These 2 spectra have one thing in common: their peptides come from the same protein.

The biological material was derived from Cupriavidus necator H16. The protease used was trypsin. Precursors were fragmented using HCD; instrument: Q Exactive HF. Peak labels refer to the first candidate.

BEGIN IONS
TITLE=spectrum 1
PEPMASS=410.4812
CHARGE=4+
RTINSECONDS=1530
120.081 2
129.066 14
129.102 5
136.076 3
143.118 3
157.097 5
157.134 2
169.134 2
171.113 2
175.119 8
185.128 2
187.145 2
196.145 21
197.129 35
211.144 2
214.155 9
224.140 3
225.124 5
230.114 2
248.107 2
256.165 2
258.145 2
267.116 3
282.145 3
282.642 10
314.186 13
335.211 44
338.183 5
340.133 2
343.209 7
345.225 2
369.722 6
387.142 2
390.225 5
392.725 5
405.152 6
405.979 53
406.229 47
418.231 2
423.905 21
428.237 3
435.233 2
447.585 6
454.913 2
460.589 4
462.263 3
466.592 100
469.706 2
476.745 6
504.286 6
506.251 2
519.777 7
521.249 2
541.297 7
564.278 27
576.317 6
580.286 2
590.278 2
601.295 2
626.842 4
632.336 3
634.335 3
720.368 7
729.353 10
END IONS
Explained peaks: internal GA = 129.066, internal IG-CO = 143.118, internal IG = 171.113, y(1) = 175.119, a(2) = 214.155, b(2)-H2O = 224.140, b(2)-NH3 = 225.124, internal GAT = 230.114, b(3)-NH3 = 282.145, y(8)³⁺ = 314.186, y(6)²⁺ = 335.211, y(3) = 343.209, y(10)³⁺ = 390.225, y(7)²⁺ = 392.725, prec-H2O⁴⁺ = 405.979, prec-NH3⁴⁺ = 406.229, y(11)³⁺ = 423.905, b(8)²⁺ = 428.237, y(12)³⁺ = 447.585, y(8)-NH3²⁺ = 462.263, y(13)³⁺ = 466.592, b(9)-H2O²⁺ = 476.745, y(14)³⁺ = 504.286, y(9)-NH3²⁺ = 519.777, y(10)-NH3²⁺ = 576.317, y(11)-NH3²⁺ = 626.842
Likeliest peptide: QIGATLDRN(+0.98)GLRPAR [near certain, 99%]

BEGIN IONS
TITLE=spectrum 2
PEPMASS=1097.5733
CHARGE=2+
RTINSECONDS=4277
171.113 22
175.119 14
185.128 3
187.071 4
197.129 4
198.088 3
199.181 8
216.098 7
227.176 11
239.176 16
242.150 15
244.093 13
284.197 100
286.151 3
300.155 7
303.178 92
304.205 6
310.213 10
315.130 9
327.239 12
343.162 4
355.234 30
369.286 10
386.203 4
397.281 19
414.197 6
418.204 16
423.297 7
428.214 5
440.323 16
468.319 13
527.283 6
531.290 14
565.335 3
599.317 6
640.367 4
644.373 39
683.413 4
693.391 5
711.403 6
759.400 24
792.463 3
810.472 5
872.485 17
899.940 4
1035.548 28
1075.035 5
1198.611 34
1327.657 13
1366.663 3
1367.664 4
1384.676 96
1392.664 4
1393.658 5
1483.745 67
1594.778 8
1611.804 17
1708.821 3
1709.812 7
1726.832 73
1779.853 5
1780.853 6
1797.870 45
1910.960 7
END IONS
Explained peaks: b(2) = 171.113, y(1) = 175.119, internal LA = 185.128, internal AN(+0.98) = 187.071, internal LL-CO = 199.181, internal N(+0.98)Q-CO = 216.098, internal LL = 227.176, internal N(+0.98)Q = 244.093, b(3) = 284.197, y(2)-NH3 = 286.151, internal LAN(+0.98) = 300.155, y(2) = 303.178, internal AN(+0.98)Q = 315.130, internal N(+0.98)QV = 343.162, a(4) = 369.286, b(4) = 397.281, internal AN(+0.98)QV = 414.197, y(3) = 418.204, internal LAN(+0.98)Q = 428.214, a(5) = 440.323, b(5) = 468.319, y(4) = 531.290, b(6)-H2O = 565.335, y(5) = 644.373, a(7) = 683.413, b(7)-H2O = 693.391, b(7) = 711.403, y(6) = 759.400, b(8)-H2O = 792.463, b(8) = 810.472, y(7) = 872.485, y(8) = 1035.548, y(9) = 1198.611, y(10) = 1327.657, y(11)-H2O = 1366.663, y(11)-H2O M+1 = 1367.664, y(11) = 1384.676, y(12) = 1483.745, y(13)-NH3 = 1594.778, y(13) = 1611.804, y(14)-H2O = 1708.821, y(14)-NH3 = 1709.812, y(14) = 1726.832, y(15)-H2O = 1779.853, y(15)-NH3 = 1780.853, y(15) = 1797.870, y(16) = 1910.960
Likeliest peptide: GLLLAN(+0.98)QVGEYYLDLLDQR [near certain, 99%]

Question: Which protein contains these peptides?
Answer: Glutamate synthase [NADPH] large chain (gltB1, Q0K672).